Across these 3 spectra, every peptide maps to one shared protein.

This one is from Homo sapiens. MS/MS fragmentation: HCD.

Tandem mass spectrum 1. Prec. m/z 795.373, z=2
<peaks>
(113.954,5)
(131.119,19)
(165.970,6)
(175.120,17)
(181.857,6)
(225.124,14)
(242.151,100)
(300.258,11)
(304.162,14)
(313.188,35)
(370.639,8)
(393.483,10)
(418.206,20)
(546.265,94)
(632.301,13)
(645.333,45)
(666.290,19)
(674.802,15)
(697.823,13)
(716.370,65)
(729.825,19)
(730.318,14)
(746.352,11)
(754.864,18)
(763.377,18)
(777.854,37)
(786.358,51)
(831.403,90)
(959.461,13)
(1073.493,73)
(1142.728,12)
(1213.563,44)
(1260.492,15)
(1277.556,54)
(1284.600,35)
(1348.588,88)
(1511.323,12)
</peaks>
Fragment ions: y1 (175.120), b2-NH3 (225.124), b2 (242.151), y2 (304.162), b3 (313.188), y3 (418.206), y4 (546.265), y5 (645.333), y12-NH3(2+) (666.290), y12(2+) (674.802), y6 (716.370), y13-H2O(2+) (729.825), y13-NH3(2+) (730.318), prec-CH4SO(2+) (763.377), y7 (831.403), y8 (959.461), y9 (1073.493), y11-CH4SO (1213.563), y11 (1277.556), y12-CH4SO (1284.600), y12 (1348.588)
Peptide call: LQAGM(+15.99)NQDAVQNER (high, 99%)

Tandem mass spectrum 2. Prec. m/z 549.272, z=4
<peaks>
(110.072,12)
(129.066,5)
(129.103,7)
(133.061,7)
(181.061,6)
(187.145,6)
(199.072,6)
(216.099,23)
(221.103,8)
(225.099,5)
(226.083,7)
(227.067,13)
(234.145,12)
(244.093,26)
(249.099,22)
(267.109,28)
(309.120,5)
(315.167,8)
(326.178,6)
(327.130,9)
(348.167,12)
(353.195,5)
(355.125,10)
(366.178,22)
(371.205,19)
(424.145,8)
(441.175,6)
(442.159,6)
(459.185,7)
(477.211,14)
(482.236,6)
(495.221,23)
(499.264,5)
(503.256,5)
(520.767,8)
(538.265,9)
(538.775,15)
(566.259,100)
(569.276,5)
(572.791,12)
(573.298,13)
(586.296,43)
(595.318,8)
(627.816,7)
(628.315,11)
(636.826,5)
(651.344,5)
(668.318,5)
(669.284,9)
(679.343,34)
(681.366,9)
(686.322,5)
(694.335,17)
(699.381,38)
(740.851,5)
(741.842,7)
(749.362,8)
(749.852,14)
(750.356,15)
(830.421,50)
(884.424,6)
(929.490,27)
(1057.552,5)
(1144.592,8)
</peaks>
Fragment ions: H immonium (110.072), y1-H2O (129.103), internal-QS (216.099), internal-HS (225.099), y2 (234.145), internal-QD (244.093), b2-H2O (249.099), b2 (267.109), internal-SQV (315.167), b3-H2O (348.167), y3-H2O (353.195), b3 (366.178), y3 (371.205), internal-QDQS (459.185), b4-H2O (477.211), y4-NH3 (482.236), b4 (495.221), y4 (499.264), y9-NH3(2+) (520.767), a5 (538.265), b5 (566.259), y10(2+) (572.791), y10(2+)+i (573.298), y5 (586.296), y11-H2O(2+) (627.816), y11-NH3(2+) (628.315), y11(2+) (636.826), a6 (651.344), b6 (679.343), y6-H2O (681.366), y12(2+) (694.335), y6 (699.381), y13-H2O(2+) (749.362), y13-NH3(2+) (749.852), y13-NH3(2+)+i (750.356), y7 (830.421), y8 (929.490), y9 (1057.552), y10 (1144.592)
Peptide call: EHVEALQDQSQVMLSQHSK (high, 99%)

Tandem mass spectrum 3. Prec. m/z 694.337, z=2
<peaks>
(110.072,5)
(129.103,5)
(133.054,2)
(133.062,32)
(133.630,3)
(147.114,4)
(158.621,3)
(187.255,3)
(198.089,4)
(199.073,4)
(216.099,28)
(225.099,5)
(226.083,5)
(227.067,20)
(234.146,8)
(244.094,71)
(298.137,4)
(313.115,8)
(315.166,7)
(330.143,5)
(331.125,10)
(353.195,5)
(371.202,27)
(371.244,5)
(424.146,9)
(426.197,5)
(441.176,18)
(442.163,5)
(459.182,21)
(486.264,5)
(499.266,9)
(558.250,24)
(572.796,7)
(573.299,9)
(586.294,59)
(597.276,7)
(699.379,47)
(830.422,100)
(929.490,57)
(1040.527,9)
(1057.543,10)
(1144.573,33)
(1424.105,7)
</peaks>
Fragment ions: H immonium (110.072), y1-H2O (129.103), y1 (147.114), a2 (216.099), internal-HS (225.099), b2-H2O (226.083), b2-NH3 (227.067), y2 (234.146), b2 (244.094), b3-H2O (313.115), internal-SQV (315.166), b3 (331.125), y3-H2O (353.195), y3 (371.202), b4-H2O (441.176), b4-NH3 (442.163), b4 (459.182), y4 (499.266), b5 (558.250), y10(2+) (572.796), y10(2+)+i (573.299), y5 (586.294), y6 (699.379), y7 (830.422), y8 (929.490), y9-NH3 (1040.527), y9 (1057.543), y10 (1144.573)
Peptide call: DQSQVMLSQHSK (high, 99%)

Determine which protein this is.
Photoreceptor-specific nuclear receptor (NR2E3, Q9Y5X4).

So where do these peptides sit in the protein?
LQAGMNQDAVQNER (109-122), EHVEALQDQSQVMLSQHSK (340-358), DQSQVMLSQHSK (347-358).

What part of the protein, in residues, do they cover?
33 of the 410 residues, or 8%.